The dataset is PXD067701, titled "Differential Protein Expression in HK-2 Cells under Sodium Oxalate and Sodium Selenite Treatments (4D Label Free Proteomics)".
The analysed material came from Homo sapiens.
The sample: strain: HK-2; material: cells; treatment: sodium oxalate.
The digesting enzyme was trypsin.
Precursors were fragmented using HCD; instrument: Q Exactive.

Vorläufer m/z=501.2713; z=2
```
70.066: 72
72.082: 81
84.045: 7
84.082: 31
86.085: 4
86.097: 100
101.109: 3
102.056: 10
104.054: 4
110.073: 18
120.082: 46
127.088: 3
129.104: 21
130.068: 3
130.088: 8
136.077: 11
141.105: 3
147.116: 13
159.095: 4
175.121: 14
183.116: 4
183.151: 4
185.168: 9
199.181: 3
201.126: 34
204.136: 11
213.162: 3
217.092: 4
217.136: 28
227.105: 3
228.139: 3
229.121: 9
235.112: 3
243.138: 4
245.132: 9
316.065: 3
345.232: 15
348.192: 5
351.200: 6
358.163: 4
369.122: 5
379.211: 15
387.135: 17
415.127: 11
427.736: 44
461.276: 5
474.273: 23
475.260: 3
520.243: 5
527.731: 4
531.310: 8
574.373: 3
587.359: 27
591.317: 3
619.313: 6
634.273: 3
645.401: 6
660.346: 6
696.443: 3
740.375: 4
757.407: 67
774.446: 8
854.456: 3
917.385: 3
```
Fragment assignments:
  70.066 imm(P)
  84.045 imm(E-H2O)
  86.097 imm(L/I)
  102.056 imm(E)
  120.082 imm(F)
  159.095 imm(W)
  175.121 y1
  217.136 a2
  227.105 int(PE)
  245.132 b2
  379.211 y6 2+
  427.736 y7 2+
  531.310 y4
  660.346 y5
  740.375 y6-NH3
  757.407 y6
  854.456 y7
Best candidate: FPPEGWLR [99%]
Mods: none
Mass error: +15.0 ppm
Intensity explained: 49%
Cleavages seen: 5 of 7
Species: Homo sapiens
Termini: one end was not made by the enzyme
Residues whose order the peaks leave open: G5-L7